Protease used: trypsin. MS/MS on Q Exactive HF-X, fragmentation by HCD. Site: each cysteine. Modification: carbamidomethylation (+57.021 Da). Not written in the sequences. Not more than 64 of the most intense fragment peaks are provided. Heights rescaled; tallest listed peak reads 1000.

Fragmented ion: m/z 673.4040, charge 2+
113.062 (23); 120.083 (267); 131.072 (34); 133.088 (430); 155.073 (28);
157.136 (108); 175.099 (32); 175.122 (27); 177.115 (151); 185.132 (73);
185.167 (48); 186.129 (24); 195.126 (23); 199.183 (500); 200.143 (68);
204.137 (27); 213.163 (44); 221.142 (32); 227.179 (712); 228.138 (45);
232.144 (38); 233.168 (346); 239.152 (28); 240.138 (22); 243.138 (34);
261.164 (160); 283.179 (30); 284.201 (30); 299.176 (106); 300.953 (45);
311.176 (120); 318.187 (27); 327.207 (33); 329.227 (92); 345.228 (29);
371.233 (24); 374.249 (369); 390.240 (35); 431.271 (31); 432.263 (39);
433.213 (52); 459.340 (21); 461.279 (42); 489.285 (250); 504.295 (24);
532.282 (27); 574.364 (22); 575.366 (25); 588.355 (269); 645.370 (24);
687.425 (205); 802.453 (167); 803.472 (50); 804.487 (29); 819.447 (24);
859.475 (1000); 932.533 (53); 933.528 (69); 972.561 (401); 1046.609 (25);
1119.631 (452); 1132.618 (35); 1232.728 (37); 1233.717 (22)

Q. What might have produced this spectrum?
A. ILFIGDVVGSLGR - 0.99

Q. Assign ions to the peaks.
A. 175.122 -> y1 | 232.144 -> y2 | 345.228 -> y3 | 432.263 -> y4 | 489.285 -> y5 | 588.355 -> y6 | 687.425 -> y7 | 802.453 -> y8 | 859.475 -> y9 | 972.561 -> y10 | 1119.631 -> y11 | 1232.728 -> y12 | 227.179 -> b2 | 374.249 -> b3 | 199.183 -> a2 | 233.168 -> LF-CO internal | 261.164 -> LF internal | 318.187 -> FIG internal | 431.271 -> LFIG internal | 433.213 -> FIGD internal | 120.083 -> imm. F